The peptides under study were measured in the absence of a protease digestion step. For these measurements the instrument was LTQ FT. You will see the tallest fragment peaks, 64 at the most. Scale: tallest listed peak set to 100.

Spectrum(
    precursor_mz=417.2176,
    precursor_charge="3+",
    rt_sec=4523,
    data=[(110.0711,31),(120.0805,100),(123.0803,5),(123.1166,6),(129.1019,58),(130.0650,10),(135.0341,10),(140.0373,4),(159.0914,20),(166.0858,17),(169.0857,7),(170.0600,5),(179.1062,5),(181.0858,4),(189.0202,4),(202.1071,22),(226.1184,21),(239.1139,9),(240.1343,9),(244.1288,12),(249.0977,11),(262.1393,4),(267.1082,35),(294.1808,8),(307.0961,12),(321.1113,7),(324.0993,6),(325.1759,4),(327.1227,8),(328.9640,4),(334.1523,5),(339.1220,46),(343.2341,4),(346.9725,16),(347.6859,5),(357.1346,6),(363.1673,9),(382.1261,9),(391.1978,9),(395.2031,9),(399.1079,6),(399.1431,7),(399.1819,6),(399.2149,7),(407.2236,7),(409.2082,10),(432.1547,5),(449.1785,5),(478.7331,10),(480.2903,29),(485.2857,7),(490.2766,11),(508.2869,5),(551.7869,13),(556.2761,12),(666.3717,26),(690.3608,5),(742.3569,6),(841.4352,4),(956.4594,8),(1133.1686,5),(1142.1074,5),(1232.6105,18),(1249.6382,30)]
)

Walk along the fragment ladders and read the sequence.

Precursor: m/z 417.2176; charge: 3+; neutral mass: 1248.631 Da.

y series from the C-terminal end, starting value H2O + H+ (19.018):
y1 166.0858: +147.0680 = F
y2 294.1808: +128.0950 = K
y3 409.2082: +115.0274 = D
y4 556.2761: +147.0679 = F
y5 742.3569: +186.0808 = W
MH+ - last y ion: 507.28 = a gap, not read here

b ions, from the N-terminus, starting at a proton (1.007):
b2 267.1082: +266.1009 = tentatively E + H, order unknown
b3 395.2031: +128.0949 = K
b4 508.2869: +113.0838 = L/I
b6 841.4352: +333.1483 = tentatively F + W, order unknown
b7 956.4594: +115.0242 = D
The whole peptide (MH+ - H2O) lies 275.17 above the last b ion, matching tentatively F + K, order unknown

Combined: [266.1009]KLWFDKF. These steps give only the mass of each gap. L = Leu or Ile.

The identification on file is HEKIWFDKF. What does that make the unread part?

- HE: calculated 266.102, observed 266.1009
Peptide mass: 1248.629 Da (calculated).

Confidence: 0.99
Peaks accounted for: y1+ = 166.0858, y2+ = 294.1808, y3+ = 409.2082, y4+ = 556.2761, y5+ = 742.3569, b2+ = 267.1082, b3+ = 395.2031, b4+ = 508.2869, b5++ = 347.6859, b6+ = 841.4352, b7+ = 956.4594, b7++ = 478.7331, y3-H2O+ = 391.1978, y5-NH3++ = 363.1673, b2-H2O+ = 249.0977, b4-H2O+ = 490.2766, a2+ = 239.1139, a4+ = 480.2903, prec+ = 1249.6382, int. WFD = 449.1785, immonium H = 110.0711, immonium F = 120.0805, immonium W = 159.0914